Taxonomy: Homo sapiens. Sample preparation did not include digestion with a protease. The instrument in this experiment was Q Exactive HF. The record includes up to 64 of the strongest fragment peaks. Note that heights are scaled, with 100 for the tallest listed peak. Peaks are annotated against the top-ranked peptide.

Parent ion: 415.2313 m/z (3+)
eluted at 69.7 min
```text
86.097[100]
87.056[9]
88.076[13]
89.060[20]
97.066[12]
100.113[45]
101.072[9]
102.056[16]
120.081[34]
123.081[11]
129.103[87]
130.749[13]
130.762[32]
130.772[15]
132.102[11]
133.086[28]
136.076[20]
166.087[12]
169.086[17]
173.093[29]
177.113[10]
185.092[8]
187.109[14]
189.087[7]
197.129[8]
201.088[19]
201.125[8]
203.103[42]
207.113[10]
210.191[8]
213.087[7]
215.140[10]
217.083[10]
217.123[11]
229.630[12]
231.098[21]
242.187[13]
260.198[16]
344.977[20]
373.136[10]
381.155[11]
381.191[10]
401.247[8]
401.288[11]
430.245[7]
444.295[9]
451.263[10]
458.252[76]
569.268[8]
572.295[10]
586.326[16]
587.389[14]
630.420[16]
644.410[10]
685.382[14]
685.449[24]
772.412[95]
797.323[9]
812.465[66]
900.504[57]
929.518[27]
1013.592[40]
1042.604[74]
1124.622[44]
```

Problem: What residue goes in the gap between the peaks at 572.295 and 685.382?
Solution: Difference 113.087, in line with leucine or isoleucine (L/I) (residue mass 113.084).

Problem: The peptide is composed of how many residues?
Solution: Residues: 10.

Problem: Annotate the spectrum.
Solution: 86.097 [imm. L/I]; 87.056 [imm. N]; 102.056 [imm. E]; 203.103 [a2]; 213.087 [b2-H2O]; 229.630 [y3++]; 231.098 [b2]; 458.252 [y3]; 572.295 [y4]; 685.382 [y5]; 772.412 [y6]; 900.504 [y7]; 1013.592 [y8]; 1124.622 [y9-H2O]

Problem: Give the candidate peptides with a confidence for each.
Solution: TELKSLNPRW
Assignment confidence: 99%

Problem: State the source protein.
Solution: Myeloperoxidase (MPO, P05164), residues 428 to 437.

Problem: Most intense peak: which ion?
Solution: m/z 86.097 represents imm. L/I, namely the immonium ion of leucine or isoleucine.